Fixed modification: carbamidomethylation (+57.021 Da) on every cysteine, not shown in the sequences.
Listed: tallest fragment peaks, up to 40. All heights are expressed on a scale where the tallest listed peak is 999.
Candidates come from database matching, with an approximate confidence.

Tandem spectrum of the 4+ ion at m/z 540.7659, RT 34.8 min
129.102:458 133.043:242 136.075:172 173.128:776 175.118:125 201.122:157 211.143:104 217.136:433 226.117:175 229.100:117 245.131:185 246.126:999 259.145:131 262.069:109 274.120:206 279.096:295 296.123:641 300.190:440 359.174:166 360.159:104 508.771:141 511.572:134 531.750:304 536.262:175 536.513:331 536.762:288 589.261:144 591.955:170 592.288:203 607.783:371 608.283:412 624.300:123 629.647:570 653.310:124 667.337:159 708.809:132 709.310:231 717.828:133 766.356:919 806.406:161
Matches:
1. CLLNKPEKDWTEEDRAR: 99%
Modified residues: only the fixed ones | Chemical formula: C91H146N28O31S | Precursor error: -3.9 ppm | Explained intensity: 48% | Bond coverage: 10 of 16 | Protein's organism: Homo sapiens | Order not fixed by the main ion series: N4-K5, W10-E13, D14-A16
Ions assigned:
129.102 458 unknown
133.043 242 a(1)
136.075 172 unknown
173.128 776 unknown
175.118 125 y(1)
201.122 157 unknown
211.143 104 unknown
217.136 433 unknown
226.117 175 unknown
229.100 117 unknown
245.131 185 unknown
246.126 999 a(2)
259.145 131 y(4) 2+
262.069 109 unknown
274.120 206 b(2)
279.096 295 unknown
296.123 641 unknown
300.190 440 unknown
359.174 166 unknown
360.159 104 unknown
508.771 141 unknown
511.572 134 unknown
531.750 304 y(8) 2+
536.262 175 p-H2O 4+
536.513 331 p-NH3 4+
536.762 288 p-NH3 4+ 13C
589.261 144 y(9) 2+
591.955 170 y(14) 3+
592.288 203 y(14) 3+ 13C
607.783 371 unknown
608.283 412 unknown
624.300 123 unknown
629.647 570 y(15) 3+
653.310 124 y(10) 2+
667.337 159 y(16) 3+
708.809 132 unknown
709.310 231 y(11)-NH3 2+
717.828 133 y(11) 2+
766.356 919 y(12) 2+
806.406 161 unknown

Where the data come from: The sample analysed here came from Homo sapiens. The sample: extract: whole proteome; method: triplex SILAC (light/medium/heavy), basic reversed-phase fractionation, Q Exactive; silac mix: light lenalidomide 1 uM, medium lenalidomide 10 uM, heavy DMSO; fraction: 18. The proteins underwent trypsin digestion. The experiment used HCD for fragmentation.